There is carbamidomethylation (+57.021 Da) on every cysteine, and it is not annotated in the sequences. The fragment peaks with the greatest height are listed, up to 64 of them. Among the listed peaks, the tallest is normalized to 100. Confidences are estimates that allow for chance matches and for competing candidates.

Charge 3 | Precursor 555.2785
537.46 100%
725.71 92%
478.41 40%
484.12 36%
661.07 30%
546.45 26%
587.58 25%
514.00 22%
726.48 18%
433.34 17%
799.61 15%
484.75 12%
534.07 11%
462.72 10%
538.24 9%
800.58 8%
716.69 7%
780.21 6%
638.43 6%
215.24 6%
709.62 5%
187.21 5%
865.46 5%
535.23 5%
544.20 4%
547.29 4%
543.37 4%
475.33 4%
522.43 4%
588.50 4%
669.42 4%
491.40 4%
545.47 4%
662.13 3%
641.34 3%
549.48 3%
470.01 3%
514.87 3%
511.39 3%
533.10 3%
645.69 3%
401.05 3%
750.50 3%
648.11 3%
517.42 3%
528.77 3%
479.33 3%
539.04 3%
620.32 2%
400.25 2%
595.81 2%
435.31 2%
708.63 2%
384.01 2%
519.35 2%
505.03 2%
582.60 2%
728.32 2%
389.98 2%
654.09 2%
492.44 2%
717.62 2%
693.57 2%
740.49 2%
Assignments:
475.33	y4
799.61	y7
478.41	y8++
514.00	y9++
587.58	y10++
661.07	y11++
725.71	y12++
484.12	y12+++
215.24	b2
491.40	b4
638.43	b5
865.46	b7
433.34	b7++
187.21	a2
800.58	y7 isotope
Plausible peptides:
- DVEM[Oxidation]FARPNINSVR (prob. 0.99)
Chemical formula: C70H114N22O23S
Theoretical neutral mass: 1662.8148 Da
Precursor mass error: -0.7 ppm
Cleavages seen: 7 of 13
From protein: Peroxidase (SELMODRAFT_269699, D8T504)
Position in protein: 88-101
Species: Selaginella moellendorffii
Order not shown by the fragments: D1-V2, P8-I10, N11-R14

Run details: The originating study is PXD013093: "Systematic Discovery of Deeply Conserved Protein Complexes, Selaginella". Sample source (organism): Selaginella moellendorffii. The sample: run type: fraction series; material: green tissue; extract: native protein extract, size exclusion chromatography; fraction: SEC fraction 33. The sample was digested using trypsin. MS instrument: Orbitrap Fusion Lumos. Fragments were measured at unit resolution, so match them within 0.5 m/z.